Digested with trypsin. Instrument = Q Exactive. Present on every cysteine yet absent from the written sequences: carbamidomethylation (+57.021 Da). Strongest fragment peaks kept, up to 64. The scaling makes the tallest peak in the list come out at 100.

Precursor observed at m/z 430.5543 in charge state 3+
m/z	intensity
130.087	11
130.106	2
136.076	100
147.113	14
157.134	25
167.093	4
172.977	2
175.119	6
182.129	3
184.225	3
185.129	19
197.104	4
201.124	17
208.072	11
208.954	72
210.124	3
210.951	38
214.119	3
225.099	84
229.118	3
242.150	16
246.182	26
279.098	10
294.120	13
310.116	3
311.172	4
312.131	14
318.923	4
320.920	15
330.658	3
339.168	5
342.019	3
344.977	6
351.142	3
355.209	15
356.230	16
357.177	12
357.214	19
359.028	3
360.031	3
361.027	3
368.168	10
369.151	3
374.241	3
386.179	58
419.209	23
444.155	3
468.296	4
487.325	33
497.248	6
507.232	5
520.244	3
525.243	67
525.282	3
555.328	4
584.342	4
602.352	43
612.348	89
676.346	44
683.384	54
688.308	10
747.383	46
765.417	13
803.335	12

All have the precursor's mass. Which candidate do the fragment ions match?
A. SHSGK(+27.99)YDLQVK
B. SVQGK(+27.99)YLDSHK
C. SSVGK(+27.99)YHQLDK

A: SHSGK(+27.99)YDLQVK.

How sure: 90%
Assigned peaks:
147.11 y(1)
246.18 y(2)
374.24 y(3)
487.33 y(4)
602.35 y(5)
765.42 y(6)
225.10 b(2)
312.13 b(3)
369.15 b(4)
525.24 b(5)
688.31 b(6)
803.34 b(7)
130.09 y(1)-NH3
356.23 y(3)-H2O
357.21 y(3)-NH3
584.34 y(5)-H2O
294.12 b(3)-H2O
351.14 b(4)-H2O
507.23 b(5)-H2O
197.10 a(2)
497.25 a(5)
201.12 int(DL-CO)
214.12 int(GK(+27.99))
229.12 int(DL)
242.15 int(LQ)
279.10 int(YD)
357.18 int(DLQ)
520.24 int(YDLQ)
136.08 imm(Y)